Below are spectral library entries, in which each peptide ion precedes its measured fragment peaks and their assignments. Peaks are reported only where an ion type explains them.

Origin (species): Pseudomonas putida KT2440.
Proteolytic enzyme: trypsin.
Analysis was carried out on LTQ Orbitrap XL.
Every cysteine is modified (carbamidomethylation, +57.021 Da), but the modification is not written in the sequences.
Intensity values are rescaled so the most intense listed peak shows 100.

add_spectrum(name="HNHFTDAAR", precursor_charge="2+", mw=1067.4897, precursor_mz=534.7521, masses=[110.071, 175.118, 235.081, 252.109, 317.194, 371.157, 466.222, 680.334, 817.393, 931.437], heights=[100, 29, 20, 100, 32, 11, 23, 31, 67, 17], ion=["Imm-H", "y1", "b2-NH3", "b2", "y3", "b3-H2O", "y8++", "y6", "y7", "y8"])
Assignment confidence: 99%